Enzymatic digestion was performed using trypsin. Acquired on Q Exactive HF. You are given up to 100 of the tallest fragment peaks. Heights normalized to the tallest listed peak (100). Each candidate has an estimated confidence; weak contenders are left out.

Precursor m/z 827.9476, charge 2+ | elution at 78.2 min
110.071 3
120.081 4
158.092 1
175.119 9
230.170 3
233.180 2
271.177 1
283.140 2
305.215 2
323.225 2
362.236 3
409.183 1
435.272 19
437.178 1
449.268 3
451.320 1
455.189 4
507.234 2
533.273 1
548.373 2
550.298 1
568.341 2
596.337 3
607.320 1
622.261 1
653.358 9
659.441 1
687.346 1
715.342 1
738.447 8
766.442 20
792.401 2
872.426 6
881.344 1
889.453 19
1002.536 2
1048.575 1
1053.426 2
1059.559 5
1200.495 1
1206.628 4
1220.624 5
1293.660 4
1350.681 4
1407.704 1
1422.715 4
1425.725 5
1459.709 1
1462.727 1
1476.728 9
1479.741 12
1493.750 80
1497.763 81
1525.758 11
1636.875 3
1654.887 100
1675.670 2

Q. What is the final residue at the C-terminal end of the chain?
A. Arginine, symbol R.

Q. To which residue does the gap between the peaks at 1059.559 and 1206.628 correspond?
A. Subtraction gives 147.069, which matches the residue mass of phenylalanine (F) (147.068).

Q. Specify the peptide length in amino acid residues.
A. The peptide has 13 residues.

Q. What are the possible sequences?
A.
* [+304.2071]-GSFGLPGQGDFLR, probability 99%

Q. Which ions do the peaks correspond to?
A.
  120.08 immonium F
  158.09 y1-NH3
  175.12 y1
  271.18 y2-NH3
  283.14 int. PGQ
  305.22 intact tag
  362.24 b1
  435.27 y3
  449.27 b2
  455.19 int. PGQGD
  533.27 y4-NH3
  550.30 y4
  568.34 a3
  596.34 b3
  607.32 y5
  653.36 b4
  738.45 a5
  766.44 b5
  792.40 y7
  872.43 y8-NH3
  889.45 y8
  1002.54 y9
  1048.58 b8
  1059.56 y10
  1206.63 y11
  1220.62 b10
  1293.66 y12
  1654.89 precursor

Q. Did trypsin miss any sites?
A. None were missed.

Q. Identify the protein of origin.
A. Phosphatidylinositol transfer protein, membrane-associated 2 (Pitpnm2, A0A8I6AUE0), residues 1312 to 1324.

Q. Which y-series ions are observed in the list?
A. y1, y3, y4, y5, y7, y8, y9, y10, y11 and y12.